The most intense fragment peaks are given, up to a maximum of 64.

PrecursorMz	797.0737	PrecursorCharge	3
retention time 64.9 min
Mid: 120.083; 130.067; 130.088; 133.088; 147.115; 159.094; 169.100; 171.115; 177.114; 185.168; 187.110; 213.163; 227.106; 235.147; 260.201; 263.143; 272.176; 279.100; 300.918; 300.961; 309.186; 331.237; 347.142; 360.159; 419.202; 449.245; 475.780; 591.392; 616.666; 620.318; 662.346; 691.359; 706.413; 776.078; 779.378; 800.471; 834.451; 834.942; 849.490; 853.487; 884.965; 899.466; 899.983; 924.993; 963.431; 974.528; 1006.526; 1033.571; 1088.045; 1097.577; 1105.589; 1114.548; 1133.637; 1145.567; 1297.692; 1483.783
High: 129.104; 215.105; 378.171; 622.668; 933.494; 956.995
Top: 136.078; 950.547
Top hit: VDYVDGEKWSLM[Oxidation]PFDFLALK
Assignment confidence: near certain
Other candidates: -
Chemical formula: C113H165N23O32S; Precursor error: +11.8 ppm; Share of listed intensity explained: 65%; Bonds covered: 15 of 19; Stretches of unproven order: G6-K8, S10-L11, F16-L17
Peaks accounted for: 120.083: imm F; 129.104: y_1-H2O; 130.088: y_1-NH3; 136.078: imm Y; 147.115: y_1; 159.094: imm W; 187.110: a_2; 215.105: b_2; 235.147: int YV-CO; 260.201: y_2; 263.143: int YV; 279.100: int DY; 331.237: y_3; 360.159: b_3-H2O; 378.171: b_3; 475.780: y_8^2; 591.392: y_5; 620.318: int PFDFL; 706.413: y_6; 853.487: y_7; 899.466: y_15^2; 924.993: y_16-CH4SO^2; 933.494: y_8-NH3; 950.547: y_8; 956.995: y_16^2; 974.528: y_17-CH4SO^2; 1006.526: y_17^2; 1088.045: y_18^2; 1097.577: y_9; 1145.567: y_19^2; 1297.692: y_11; 1483.783: y_12

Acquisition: Sample conditions: material: bacterial cells; medium: meat simulation medium; time: exponential growth phase. Protease used: trypsin. Fragment spectra were generated by HCD and measured on Q Exactive HF-X.